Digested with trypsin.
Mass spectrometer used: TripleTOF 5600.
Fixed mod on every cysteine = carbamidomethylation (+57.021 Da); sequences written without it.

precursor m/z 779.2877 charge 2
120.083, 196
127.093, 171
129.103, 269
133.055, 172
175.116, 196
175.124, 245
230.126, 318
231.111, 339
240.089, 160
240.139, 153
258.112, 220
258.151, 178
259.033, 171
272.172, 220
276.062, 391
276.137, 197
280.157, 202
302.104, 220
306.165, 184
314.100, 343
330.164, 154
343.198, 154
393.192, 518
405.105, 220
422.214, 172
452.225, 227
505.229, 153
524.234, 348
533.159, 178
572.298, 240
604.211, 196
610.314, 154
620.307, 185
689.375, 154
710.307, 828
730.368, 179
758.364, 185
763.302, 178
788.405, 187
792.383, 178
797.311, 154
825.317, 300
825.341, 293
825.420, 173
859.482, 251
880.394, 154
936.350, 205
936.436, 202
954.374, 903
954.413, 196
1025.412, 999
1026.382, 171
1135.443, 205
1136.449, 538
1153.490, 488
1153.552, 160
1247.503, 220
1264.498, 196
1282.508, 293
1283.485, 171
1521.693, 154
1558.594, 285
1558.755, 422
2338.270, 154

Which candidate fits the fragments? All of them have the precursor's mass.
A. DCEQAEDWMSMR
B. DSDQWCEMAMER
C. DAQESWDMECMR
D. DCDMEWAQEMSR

Selected: A, DCEQAEDWMSMR. The b and y ion matches total 14 for A, 1 for B, 2 for C and 4 for D.

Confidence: confident
Explained peaks: 175.12 = y1; 276.06 = b2; 306.17 = y2; 393.19 = y3; 405.11 = b3; 524.23 = y4; 533.16 = b4; 604.21 = b5; 710.31 = y5; 825.34 = y6; 936.35 = y7-H2O; 954.37 = y7; 1025.41 = y8; 1135.44 = y9-H2O; 1136.45 = y9-NH3; 1153.49 = y9; 1264.50 = y10-H2O; 1282.51 = y10